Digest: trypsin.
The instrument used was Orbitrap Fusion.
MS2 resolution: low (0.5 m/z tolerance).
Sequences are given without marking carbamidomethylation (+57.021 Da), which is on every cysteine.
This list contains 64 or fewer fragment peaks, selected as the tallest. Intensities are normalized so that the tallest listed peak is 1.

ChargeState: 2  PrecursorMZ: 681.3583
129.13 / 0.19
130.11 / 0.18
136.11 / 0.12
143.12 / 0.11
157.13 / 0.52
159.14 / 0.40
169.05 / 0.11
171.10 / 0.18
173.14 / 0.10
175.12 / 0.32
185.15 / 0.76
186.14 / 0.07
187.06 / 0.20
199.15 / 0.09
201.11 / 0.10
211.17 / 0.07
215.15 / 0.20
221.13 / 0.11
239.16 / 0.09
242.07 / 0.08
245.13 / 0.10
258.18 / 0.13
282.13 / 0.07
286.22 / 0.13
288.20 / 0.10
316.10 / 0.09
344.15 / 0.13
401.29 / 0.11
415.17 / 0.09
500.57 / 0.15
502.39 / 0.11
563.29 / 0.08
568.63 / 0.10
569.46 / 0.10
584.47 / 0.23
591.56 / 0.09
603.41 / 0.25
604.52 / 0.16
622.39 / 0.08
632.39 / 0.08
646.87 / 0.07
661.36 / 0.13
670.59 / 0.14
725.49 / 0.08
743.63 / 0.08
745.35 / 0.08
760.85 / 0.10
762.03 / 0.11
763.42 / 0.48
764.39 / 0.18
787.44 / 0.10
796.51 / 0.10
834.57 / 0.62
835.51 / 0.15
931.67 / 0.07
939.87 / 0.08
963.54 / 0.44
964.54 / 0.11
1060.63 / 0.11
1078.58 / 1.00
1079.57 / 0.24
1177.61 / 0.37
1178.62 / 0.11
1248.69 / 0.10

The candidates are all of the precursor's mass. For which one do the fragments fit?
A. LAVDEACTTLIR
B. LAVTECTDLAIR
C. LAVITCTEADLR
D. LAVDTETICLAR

Option: A; peptide: LAVDEACTTLIR. Series b and y, matched ions: 12 for A, 6 for B, 7 for C and 8 for D.

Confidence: secure, 99%
Fragment annotation:
  157.13 a2
  175.12 y1
  185.15 b2
  288.20 y2
  401.29 y3
  502.39 y4
  603.41 y5
  745.35 y6-H2O
  763.42 y6
  764.39 y6 isotope
  834.57 y7
  835.51 y7 isotope
  963.54 y8
  964.54 y8 isotope
  1078.58 y9
  1079.57 y9 isotope
  1177.61 y10
  1178.62 y10 isotope
  1248.69 y11